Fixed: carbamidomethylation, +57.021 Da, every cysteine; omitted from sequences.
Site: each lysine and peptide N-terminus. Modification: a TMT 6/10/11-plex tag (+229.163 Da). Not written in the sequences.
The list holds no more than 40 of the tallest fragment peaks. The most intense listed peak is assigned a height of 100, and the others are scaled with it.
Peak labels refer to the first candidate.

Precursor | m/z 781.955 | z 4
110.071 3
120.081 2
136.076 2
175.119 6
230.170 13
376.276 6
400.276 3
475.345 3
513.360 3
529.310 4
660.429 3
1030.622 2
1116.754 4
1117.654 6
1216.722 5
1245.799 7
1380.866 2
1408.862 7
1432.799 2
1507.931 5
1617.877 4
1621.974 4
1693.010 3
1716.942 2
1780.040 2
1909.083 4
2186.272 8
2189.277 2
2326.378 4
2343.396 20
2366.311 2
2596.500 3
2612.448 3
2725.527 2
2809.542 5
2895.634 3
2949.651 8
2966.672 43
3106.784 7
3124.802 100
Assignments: y1 +R at 175.119, y5 at 529.310, y8 +SGK at 1030.622, y9 +S at 1117.654, y10 +V at 1216.722, y12 +SE at 1432.799, y14 +NA at 1617.877, y15 +V at 1716.942, y18 +KEY at 2366.311, y20 +FV at 2612.448, y21 +L at 2725.527, b2 +GI at 400.276, b3 +L at 513.360, b4 +F at 660.429, b6 +VK at 1116.754, b7 +E at 1245.799, b8 +Y at 1408.862, b9 +V at 1507.931, b10 +N at 1621.974, b11 +A at 1693.010, b12 +S at 1780.040, b13 +E at 1909.083, b18 at 2596.500, a8 at 1380.866, precursor at 3124.802, Imm-F at 120.081, Imm-Y at 136.076, cleaved tag at 230.170
Best match: GILFVKEYVNASEVSSGKPVSAR [0.99]
PTMs: only the fixed ones
Formula: C133[13C]12H237N32[15N]3O40
Calculated monoisotopic mass: 3123.7901 Da
Explained intensity: 65%
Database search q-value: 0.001
Order not shown by the fragments: G1-I2, S16-K18, P19-A22

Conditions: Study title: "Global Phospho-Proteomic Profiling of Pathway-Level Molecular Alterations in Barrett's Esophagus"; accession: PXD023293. Species: Homo sapiens. The peptides come from proteins digested with trypsin. Spectra were acquired on Q Exactive HF-X. Processing: isotope clusters collapsed and converted to charge 1; other peaks left as measured.